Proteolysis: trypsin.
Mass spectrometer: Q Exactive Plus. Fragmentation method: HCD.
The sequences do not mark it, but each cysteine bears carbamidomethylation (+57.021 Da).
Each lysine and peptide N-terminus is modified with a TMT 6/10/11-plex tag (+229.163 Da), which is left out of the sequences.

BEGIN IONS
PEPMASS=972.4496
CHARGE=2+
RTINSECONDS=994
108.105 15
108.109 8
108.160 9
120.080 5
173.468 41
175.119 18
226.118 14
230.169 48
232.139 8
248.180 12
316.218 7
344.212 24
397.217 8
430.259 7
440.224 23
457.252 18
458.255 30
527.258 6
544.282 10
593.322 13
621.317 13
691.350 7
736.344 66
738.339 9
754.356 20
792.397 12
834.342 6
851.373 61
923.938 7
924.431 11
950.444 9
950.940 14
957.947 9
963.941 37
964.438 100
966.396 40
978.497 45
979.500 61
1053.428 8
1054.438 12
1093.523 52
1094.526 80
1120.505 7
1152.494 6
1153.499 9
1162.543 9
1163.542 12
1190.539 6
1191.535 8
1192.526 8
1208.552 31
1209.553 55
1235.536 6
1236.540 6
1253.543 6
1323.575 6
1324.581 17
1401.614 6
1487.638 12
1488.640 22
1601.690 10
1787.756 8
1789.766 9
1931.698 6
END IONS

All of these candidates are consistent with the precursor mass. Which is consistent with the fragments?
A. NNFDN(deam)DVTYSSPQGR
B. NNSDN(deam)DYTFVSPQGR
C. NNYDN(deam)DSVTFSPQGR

Best fit: C

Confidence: confident, 99%
Assignments:
120.080 imm F
175.119 y1+
226.118 internal PQ
230.169 intact tag
232.139 y2+
316.218 a1+
344.212 b1+
430.259 a2+
440.224 y4-NH3+
457.252 y4+
458.255 b2+
527.258 y5-NH3+
544.282 y5+
593.322 a3+
621.317 b3+
691.350 y6+
736.344 b4+
792.397 y7+
834.342 b5-NH3+
851.373 b5+
963.941 parent-NH3++
966.396 b6+
978.497 y9+
1053.428 b7+
1093.523 y10+
1152.494 b8+
1190.539 y11-H2O+
1191.535 y11-H2O+ isotope
1208.552 y11+
1235.536 b9-H2O+
1236.540 b9-H2O+ isotope
1253.543 b9+
1323.575 y12+
1487.638 b11+